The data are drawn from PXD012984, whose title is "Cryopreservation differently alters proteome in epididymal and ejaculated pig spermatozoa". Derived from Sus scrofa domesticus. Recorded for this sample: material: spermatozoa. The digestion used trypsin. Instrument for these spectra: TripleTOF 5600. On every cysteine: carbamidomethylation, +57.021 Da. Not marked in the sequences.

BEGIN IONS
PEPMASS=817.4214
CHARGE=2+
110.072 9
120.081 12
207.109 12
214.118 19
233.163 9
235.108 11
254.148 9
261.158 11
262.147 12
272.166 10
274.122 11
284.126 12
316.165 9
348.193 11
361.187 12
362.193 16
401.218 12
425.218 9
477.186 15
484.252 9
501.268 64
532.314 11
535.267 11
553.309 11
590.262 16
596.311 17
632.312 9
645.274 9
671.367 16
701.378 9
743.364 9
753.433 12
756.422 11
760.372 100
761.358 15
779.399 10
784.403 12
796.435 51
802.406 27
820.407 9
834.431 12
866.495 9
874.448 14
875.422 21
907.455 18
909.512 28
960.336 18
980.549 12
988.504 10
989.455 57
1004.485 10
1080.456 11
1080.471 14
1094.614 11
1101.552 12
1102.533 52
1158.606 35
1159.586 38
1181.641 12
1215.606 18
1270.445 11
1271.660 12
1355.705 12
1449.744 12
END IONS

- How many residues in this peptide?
  Peptide length = 14 residues.

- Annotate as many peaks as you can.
  y6: 760.372
y8: 989.455
y9: 1102.533
y10: 1215.606
immonium F: 120.081
b4-H2O: 401.218
y12: 1449.744
internal LSF: 348.193
b5: 532.314
y4: 535.267
b3: 272.166
b3-H2O: 254.148
y6-NH3: 743.364

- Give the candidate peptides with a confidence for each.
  {"ALSFLLNDPQSLCR": "near certain"}

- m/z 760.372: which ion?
  The ion at m/z 760.372 is y6, corresponding to the last 6 residues (PQSLCR), charge 1+.

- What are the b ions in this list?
  b3 and b5.